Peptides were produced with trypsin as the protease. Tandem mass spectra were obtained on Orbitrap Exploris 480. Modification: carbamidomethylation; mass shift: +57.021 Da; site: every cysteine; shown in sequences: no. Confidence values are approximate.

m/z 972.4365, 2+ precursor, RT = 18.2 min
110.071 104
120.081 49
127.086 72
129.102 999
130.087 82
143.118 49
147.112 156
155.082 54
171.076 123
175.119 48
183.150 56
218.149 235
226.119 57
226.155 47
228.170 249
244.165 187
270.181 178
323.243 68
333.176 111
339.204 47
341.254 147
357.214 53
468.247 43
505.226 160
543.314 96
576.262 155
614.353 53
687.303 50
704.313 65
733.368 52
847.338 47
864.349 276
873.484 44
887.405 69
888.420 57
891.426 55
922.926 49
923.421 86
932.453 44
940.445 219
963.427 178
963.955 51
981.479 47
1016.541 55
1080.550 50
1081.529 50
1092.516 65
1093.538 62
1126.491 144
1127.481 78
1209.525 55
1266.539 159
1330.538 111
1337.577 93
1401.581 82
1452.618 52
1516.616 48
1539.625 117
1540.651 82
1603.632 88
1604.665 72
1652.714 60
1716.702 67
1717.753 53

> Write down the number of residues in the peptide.
18 residues.

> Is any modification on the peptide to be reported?
Yes. On the peptide: oxidation on M8.

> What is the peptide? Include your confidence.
{"VKLSDAGM[Oxidation]YVCQAGDDAK": "probable"}

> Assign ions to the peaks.
y(1)-H2O 129.102 | y(8) 864.349 | b(2) 228.170 | y(2) 218.149 | p-CH4SO^2 940.445 | y(9) 963.427 | y(5) 505.226 | y(12)-CH4SO 1266.539 | y(1) 147.112 | y(6) 576.262 | b(3) 341.254 | y(10) 1126.491 | y(3) 333.176 | y(12) 1330.538 | b(5) 543.314 | y(13)-CH4SO 1337.577 | y(15) 1603.632 | y(17)^2 13C 923.421 | y(13) 1401.581 | y(1)-NH3 130.087 | b(3)-H2O 323.243 | y(16) 1716.702 | y(7) 704.313 | y(16)-CH4SO 1652.714 | b(10)-CH4SO 1016.541 | y(11)-CH4SO 1209.525 | b(6) 614.353 | y(7)-NH3 687.303 | b(10) 1080.550 | y(17)^2 922.926 | y(14) 1516.616 | y(8)-NH3 847.338 | b(9) 981.479

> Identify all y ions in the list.
y1, y2, y3, y5, y6, y7, y8, y9, y10, y12, y13, y14, y15, y16 and y17.